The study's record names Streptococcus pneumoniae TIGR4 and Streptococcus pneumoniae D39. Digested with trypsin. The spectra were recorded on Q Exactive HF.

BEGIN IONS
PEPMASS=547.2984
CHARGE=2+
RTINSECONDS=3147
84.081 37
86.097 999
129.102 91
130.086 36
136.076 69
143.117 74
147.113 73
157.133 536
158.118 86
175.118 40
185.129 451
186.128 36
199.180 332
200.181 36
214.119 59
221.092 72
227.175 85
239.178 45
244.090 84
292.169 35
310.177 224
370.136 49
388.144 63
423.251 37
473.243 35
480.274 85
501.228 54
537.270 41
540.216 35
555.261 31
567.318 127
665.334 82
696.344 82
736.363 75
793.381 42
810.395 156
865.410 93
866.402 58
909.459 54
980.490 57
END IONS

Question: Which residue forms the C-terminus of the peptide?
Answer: Lysine [K].

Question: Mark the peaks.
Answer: 86.097 [imm(L/I)] | 157.133 [a2] | 185.129 [b2] | 310.177 [y2] | 810.395 [y7] | 567.318 [y5] | 129.102 [y1-H2O] | 480.274 [y4] | 244.090 [NE internal] | 696.344 [y6] | 147.113 [y1] | 136.076 [imm(Y)] | 388.144 [NESG internal] | 214.119 [VN internal] | 980.490 [y9] | 909.459 [y8] | 793.381 [y7-NH3] | 84.081 [imm(K-NH3)] | 423.251 [y3] | 130.086 [y1-NH3]

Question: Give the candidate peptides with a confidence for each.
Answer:
#1 LAVNESGIYK | 0.99